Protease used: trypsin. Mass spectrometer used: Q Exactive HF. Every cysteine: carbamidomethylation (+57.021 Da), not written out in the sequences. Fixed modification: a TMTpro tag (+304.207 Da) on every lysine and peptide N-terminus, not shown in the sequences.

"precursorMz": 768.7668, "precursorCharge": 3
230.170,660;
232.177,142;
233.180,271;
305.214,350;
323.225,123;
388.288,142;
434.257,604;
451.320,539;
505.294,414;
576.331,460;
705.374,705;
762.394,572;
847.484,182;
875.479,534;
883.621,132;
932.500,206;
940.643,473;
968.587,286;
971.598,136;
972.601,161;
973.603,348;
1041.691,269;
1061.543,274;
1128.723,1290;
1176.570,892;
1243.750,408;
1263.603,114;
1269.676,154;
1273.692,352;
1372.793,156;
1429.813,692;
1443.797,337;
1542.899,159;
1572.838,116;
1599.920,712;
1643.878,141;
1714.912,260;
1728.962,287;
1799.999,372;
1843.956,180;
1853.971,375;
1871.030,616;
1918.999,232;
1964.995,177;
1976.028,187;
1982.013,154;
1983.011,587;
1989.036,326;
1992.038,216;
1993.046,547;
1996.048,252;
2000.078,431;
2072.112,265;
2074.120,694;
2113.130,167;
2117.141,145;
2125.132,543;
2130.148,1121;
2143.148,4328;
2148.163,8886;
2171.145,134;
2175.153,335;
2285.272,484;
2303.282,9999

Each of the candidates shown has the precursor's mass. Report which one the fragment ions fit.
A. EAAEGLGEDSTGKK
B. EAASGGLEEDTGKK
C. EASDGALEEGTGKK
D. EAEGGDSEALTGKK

Chosen: A (EAAEGLGEDSTGKK).

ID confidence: 0.99
Peaks accounted for: 305.214 -> whole tag | 434.257 -> b1 | 451.320 -> y1 | 505.294 -> b2 | 576.331 -> b3 | 705.374 -> b4 | 762.394 -> b5 | 847.484 -> a6 | 875.479 -> b6 | 883.621 -> y2 | 932.500 -> b7 | 940.643 -> y3 | 1041.691 -> y4 | 1061.543 -> b8 | 1128.723 -> y5 | 1176.570 -> b9 | 1243.750 -> y6 | 1263.603 -> b10 | 1372.793 -> y7 | 1429.813 -> y8 | 1542.899 -> y9 | 1599.920 -> y10 | 1728.962 -> y11 | 1799.999 -> y12 | 1853.971 -> b13 | 1871.030 -> y13